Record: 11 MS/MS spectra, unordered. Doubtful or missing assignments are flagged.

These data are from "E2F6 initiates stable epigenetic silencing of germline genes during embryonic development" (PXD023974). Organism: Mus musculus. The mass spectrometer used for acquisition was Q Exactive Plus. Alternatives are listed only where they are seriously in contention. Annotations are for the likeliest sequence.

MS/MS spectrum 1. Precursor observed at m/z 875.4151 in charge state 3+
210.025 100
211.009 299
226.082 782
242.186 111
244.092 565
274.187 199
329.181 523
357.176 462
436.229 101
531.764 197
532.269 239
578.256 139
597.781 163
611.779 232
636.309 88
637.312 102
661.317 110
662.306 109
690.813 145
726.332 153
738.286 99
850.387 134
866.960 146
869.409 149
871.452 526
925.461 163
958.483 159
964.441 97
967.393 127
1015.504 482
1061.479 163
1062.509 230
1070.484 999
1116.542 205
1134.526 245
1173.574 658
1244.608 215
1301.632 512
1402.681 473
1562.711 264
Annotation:
226.082 → b2-H2O
242.186 → int. LK
244.092 → b2
274.187 → y2
329.181 → a3
357.176 → b3
436.229 → y7++
531.764 → b9++
532.269 → y4
578.256 → int. PDVEH
611.779 → b10++
661.317 → y5
662.306 → b11++
690.813 → b12++
726.332 → b13++
738.286 → int. PDVEHC[Carbamidomethyl]
850.387 → y16++
869.409 → precursor-H2O+++
871.452 → y7
925.461 → b8
958.483 → y8
964.441 → y18++
1015.504 → y9
1061.479 → y20-H2O++
1070.484 → y20++
1116.542 → y10
1134.526 → y21++
1173.574 → y11
1244.608 → y12
1301.632 → y13
1402.681 → y14
1562.711 → y15
Matches:
#1 [Acetyl]-SNLKPDVEHC[Carbamidomethyl]TGAGTGSPLEEEVR (confidence 0.99)
Species: Mus musculus

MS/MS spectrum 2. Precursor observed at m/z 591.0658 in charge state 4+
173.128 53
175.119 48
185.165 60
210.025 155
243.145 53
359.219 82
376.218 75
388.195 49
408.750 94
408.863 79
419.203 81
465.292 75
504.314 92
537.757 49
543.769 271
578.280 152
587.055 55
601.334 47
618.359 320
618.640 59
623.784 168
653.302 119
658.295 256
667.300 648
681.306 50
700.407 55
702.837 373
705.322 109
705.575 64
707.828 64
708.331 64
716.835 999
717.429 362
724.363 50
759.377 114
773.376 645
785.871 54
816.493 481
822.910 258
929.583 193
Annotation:
243.145 → int. NK
359.219 → y6++
376.218 → y3
388.195 → b6++
408.750 → y7++
419.203 → b3
465.292 → y8++
504.314 → y4
543.769 → b9++
601.334 → y5-NH3
618.359 → y5
623.784 → b10++
658.295 → b11-H2O++
667.300 → b11++
707.828 → b12-H2O++
708.331 → b12-H2O++ isotope
716.835 → b12++
717.429 → y6
773.376 → b13++
816.493 → y7
822.910 → b14++
929.583 → y8
Matches:
#1 RFDAERPVDC[Carbamidomethyl]SVIVVNKQTK (confidence 0.99)
Species: Mus musculus

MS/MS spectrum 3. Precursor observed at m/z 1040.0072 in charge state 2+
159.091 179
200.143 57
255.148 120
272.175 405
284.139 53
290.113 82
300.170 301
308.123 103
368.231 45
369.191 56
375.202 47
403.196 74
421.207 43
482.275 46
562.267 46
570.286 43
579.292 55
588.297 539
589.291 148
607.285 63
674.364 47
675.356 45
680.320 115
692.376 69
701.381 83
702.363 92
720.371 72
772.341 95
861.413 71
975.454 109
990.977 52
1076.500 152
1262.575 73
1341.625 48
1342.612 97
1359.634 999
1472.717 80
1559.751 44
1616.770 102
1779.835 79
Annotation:
159.091 → immonium W
272.175 → a2
284.139 → int. PW
290.113 → int. YGS-H2O
300.170 → b2
308.123 → int. YGS
421.207 → int. LYGS
570.286 → y5-H2O
579.292 → a5
588.297 → y5
589.291 → y5 isotope
607.285 → b5
680.320 → y11++
692.376 → a6
701.381 → y6
702.363 → b6-H2O
720.371 → b6
772.341 → int. PWTNC[Carbamidomethyl]L
861.413 → y7
975.454 → y8
1076.500 → y9
1262.575 → y10
1341.625 → y11-H2O
1342.612 → y11-NH3
1359.634 → y11
1472.717 → y12
1559.751 → y13
1616.770 → y14
1779.835 → y15
Matches:
#1 WLYGSLPWTNC[Carbamidomethyl]LPNTEK (confidence 0.99)
Species: Mus musculus

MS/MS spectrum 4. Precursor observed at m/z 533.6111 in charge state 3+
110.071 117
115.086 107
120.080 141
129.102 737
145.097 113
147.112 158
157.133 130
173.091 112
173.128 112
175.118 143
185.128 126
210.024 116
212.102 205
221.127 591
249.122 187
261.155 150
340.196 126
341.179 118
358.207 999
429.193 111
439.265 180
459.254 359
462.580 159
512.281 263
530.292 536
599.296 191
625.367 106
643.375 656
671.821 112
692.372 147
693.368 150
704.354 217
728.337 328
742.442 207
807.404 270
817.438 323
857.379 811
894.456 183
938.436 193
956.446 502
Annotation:
129.102 → y1-H2O
145.097 → int. AT-CO
147.112 → y1
157.133 → int. LA-CO
173.091 → int. AT
185.128 → int. LA
212.102 → int. PN
221.127 → y4-H2O++
261.155 → y2
340.196 → b3
341.179 → y3-NH3
358.207 → y3
429.193 → b7++
439.265 → b4
459.254 → y4
512.281 → y5-H2O
530.292 → y5
599.296 → b5
625.367 → y6-H2O
643.375 → y6
728.337 → b6
742.442 → y7
857.379 → b7
938.436 → b8-H2O
956.446 → b8
Matches:
#1 KPNVC[Carbamidomethyl]EEVLATPNK (confidence 0.99)
Species: Mus musculus

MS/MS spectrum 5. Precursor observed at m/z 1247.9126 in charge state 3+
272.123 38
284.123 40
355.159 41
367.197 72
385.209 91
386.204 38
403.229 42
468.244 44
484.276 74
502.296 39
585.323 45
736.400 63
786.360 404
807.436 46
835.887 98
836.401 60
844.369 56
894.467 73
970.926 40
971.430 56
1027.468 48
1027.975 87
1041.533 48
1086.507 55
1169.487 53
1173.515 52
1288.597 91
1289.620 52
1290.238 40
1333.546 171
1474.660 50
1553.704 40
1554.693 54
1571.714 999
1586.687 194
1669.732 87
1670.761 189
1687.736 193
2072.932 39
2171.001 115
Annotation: no assignments
Matches: not identified

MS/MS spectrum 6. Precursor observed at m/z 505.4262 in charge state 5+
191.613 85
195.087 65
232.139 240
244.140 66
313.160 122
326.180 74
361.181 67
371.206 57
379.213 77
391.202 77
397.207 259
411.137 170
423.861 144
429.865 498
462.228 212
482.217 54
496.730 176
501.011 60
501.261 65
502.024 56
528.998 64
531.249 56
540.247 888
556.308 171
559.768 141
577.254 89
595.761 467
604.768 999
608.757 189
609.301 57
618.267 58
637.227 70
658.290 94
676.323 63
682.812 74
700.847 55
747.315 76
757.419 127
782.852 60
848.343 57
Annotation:
195.087 → int. GH
232.139 → y2
244.140 → b2
313.160 → b3-H3PO4
361.181 → y3
371.206 → int. RVD
411.137 → b3
462.228 → y4
496.730 → y8++
502.024 → precursor-NH3^5
540.247 → y9++
559.768 → b11-H3PO4++
577.254 → y5
595.761 → y10-H2O++
604.768 → y10++
608.757 → b11++
609.301 → b12-H3PO4++
637.227 → b5
658.290 → b12++
676.323 → y6
682.812 → y12++
782.852 → y14++
Matches:
#1 SRS[Phospho]PEGHKAEGVESC[Carbamidomethyl]RVDTEGR (confidence 0.95)
Species: Mus musculus

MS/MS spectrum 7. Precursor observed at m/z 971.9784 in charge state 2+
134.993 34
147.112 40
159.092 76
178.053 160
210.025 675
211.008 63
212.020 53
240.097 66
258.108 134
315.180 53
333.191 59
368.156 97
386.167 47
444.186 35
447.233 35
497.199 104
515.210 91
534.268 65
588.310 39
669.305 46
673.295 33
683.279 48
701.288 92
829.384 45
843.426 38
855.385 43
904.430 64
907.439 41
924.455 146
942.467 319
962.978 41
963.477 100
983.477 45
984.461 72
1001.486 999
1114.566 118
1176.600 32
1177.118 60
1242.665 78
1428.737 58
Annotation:
147.112 → y1
159.092 → immonium W
240.097 → b2-H2O
258.108 → b2
315.180 → y2-H2O
333.191 → y2
368.156 → b3-H2O
386.167 → b3
444.186 → int. QEW
447.233 → y3
497.199 → b4-H2O
515.210 → b4
534.268 → y4
669.305 → int. PPC[Carbamidomethyl]ISN
673.295 → a5
683.279 → b5-H2O
701.288 → b5
829.384 → b6
843.426 → y13++
904.430 → y7
924.455 → b7-H2O
942.467 → b7
962.978 → precursor-H2O++
983.477 → y8-H2O
984.461 → y8-NH3
1001.486 → y8
1114.566 → y9
1242.665 → y10
1428.737 → y11
Matches:
#1 EQQEWKIPPC[Carbamidomethyl]ISNWK (confidence 0.99)
Species: Mus musculus

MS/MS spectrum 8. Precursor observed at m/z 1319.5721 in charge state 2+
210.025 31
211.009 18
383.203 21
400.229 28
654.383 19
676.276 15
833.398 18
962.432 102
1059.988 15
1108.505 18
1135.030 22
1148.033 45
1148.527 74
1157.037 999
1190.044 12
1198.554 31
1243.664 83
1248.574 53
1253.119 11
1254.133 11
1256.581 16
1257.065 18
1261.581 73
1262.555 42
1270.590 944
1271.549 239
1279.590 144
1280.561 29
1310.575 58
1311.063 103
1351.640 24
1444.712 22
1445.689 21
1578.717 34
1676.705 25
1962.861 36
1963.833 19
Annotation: no assignments
Matches: unknown

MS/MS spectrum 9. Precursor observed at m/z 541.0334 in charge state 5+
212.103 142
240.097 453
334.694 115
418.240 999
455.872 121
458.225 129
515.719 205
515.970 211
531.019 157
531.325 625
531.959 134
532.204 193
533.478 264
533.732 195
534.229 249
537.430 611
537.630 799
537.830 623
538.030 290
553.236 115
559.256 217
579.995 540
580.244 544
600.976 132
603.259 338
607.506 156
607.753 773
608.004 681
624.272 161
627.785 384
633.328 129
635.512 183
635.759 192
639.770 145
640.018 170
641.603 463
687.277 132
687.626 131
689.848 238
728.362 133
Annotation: no assignments
Matches: no reliable match

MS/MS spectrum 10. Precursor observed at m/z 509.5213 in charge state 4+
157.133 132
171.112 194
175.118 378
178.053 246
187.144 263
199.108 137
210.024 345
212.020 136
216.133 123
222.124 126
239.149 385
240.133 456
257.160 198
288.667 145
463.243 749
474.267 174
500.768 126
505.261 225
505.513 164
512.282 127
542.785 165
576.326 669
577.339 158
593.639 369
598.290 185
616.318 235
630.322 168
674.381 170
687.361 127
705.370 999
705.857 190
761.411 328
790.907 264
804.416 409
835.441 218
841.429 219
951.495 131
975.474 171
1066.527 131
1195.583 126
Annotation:
171.112 → int. GL
175.118 → y1
199.108 → int. PT
216.133 → int. SK
239.149 → b2-H2O
240.133 → b2-NH3
257.160 → b2
288.667 → y4++
463.243 → y3
505.261 → precursor-NH3++++
505.513 → precursor-NH3++++ isotope
512.282 → b5
542.785 → b10++
576.326 → y4
577.339 → y4 isotope
593.639 → y15+++
598.290 → y9++
616.318 → b11++
687.361 → y5-H2O
705.370 → y5
705.857 → y11++
790.907 → y13++
841.429 → y14++
1066.527 → y8
1195.583 → y9
Matches:
#1 KQPTGLSKEDFVEIC[Carbamidomethyl]KR (confidence 0.99)
Species: Mus musculus

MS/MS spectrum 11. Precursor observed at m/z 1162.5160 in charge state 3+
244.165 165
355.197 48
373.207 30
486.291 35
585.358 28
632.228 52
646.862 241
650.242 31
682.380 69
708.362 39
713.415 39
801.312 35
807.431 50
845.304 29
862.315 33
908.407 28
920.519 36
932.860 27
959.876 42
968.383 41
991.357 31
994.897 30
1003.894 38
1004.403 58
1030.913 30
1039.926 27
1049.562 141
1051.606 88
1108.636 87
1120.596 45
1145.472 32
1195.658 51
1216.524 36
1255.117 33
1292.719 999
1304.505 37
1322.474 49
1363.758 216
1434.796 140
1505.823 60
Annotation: no assignments
Matches: no confident match